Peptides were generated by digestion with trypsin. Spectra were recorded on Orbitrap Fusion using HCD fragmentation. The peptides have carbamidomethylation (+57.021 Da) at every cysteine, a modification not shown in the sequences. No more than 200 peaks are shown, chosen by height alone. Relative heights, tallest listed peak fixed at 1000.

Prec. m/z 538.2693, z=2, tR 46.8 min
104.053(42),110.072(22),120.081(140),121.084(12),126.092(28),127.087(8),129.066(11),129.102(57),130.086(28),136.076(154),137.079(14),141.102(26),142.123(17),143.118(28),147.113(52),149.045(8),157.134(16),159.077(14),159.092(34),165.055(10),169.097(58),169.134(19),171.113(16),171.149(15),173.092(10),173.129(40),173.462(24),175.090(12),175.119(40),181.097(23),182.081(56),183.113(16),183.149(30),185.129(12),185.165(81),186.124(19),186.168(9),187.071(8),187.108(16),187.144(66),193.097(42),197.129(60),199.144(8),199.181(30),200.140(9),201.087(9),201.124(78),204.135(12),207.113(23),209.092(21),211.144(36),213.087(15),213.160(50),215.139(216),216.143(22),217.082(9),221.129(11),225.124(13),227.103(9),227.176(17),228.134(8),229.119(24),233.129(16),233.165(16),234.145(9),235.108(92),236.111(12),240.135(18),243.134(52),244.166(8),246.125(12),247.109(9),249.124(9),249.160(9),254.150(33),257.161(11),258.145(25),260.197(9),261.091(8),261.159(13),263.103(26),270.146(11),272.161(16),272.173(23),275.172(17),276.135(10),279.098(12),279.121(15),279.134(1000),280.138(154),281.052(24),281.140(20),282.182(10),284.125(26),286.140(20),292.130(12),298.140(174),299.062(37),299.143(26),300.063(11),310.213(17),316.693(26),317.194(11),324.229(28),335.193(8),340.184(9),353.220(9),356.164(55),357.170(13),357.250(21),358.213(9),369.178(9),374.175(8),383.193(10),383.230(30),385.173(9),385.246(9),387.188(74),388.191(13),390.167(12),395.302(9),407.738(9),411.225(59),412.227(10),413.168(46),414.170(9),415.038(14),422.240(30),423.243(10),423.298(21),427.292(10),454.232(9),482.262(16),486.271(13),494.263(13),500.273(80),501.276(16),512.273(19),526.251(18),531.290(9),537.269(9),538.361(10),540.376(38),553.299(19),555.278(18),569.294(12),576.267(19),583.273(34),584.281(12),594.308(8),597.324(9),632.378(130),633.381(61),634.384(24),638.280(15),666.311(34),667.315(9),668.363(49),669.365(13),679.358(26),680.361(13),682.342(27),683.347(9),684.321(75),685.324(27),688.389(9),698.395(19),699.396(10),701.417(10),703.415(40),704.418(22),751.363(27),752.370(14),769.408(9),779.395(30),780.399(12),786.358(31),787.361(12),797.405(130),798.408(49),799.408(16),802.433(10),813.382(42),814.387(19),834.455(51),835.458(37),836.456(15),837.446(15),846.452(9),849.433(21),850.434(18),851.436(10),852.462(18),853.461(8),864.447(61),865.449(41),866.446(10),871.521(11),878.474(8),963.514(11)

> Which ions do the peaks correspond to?
182.08 [y1+ +Y], 279.13 [y2+ +P], 576.27 [y5+ +PAE], 215.14 [b2+ +IT], 272.16 [b3+ +G], 385.25 [b4+ +L], 500.27 [b5+ +D], 597.32 [b6+ +P], 668.36 [b7+ +A], 797.41 [b8+ +E], 390.17 [y3-H2O+], 197.13 [b2-H2O+], 254.15 [b3-H2O+], 482.26 [b5-H2O+], 779.40 [b8-H2O+], 187.14 [a2+], 244.17 [a3+], 357.25 [a4+], 769.41 [a8+], 284.13 [DPA internal], 286.14 [GLD internal], 298.14 [PAE internal], 383.19 [GLDP internal], 387.19 [TGLD internal], 413.17 [DPAE internal], 136.08 [imm. Y], 137.08 [imm. Y M+1], 216.14 [b2+ M+1], 280.14 [y2+ M+1], 281.14 [y2+ M+2], 299.14 [PAE internal M+1], 388.19 [TGLD internal M+1], 414.17 [DPAE internal M+1], 501.28 [b5+ M+1], 669.37 [b7+ M+1], 780.40 [b8-H2O+ M+1], 798.41 [b8+ M+1], 799.41 [b8+ M+2]

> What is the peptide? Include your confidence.
  ITGLDPAEPY	99%

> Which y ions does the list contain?
y1, y2 and y5.

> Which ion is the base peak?
m/z 279.134 is due to y2+, that is, the last 2 residues (PY), charge 1+.